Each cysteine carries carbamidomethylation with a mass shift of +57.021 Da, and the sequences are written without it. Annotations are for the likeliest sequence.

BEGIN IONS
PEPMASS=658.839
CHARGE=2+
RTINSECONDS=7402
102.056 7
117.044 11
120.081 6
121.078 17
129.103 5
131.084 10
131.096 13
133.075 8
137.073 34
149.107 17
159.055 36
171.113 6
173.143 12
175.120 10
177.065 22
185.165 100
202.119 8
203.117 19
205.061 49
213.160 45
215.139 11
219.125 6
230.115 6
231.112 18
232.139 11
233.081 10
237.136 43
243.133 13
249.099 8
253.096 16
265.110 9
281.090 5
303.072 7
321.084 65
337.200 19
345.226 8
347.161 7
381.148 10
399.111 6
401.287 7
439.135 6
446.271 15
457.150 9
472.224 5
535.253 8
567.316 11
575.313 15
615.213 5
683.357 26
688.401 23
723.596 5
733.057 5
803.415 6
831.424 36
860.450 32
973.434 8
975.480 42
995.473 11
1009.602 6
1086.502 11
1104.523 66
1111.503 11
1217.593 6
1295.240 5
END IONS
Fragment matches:
E immonium 102.056
y1 175.120
a2 185.165
b2 213.160
y2 232.139
y3 345.226
y4 446.271
y5 575.313
y6 688.401
y7 803.415
y8 860.450
y9 975.480
y10-H2O 1086.502
y10 1104.523
y11 1217.593
Best candidate: VLEDGDLETLGR - very strong, 99%
Elemental formula: C55H93N15O22; Calculated mass: 1315.6620 Da; Source protein: carotenoid 9,10-dioxygenase (LOC112275097, A9RJA4); Protein positions: 195-206; Protein's organism: Physcomitrium patens; Precursor neutral mass: 1315.663 Da

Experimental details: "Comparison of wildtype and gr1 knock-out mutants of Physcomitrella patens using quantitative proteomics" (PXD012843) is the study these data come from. Sample species: Physcomitrium patens. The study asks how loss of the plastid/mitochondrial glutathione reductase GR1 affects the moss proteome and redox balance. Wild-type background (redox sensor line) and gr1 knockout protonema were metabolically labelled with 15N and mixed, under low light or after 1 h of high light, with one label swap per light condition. Conditions of this sample: material: protonema; treatment: low light; mixed genotypes: wild type background (plastid roGFP2 sensor line) and gr1 knockout. Proteins were subjected to digestion with trypsin. MS2 spectra: HCD, acquired on Q Exactive.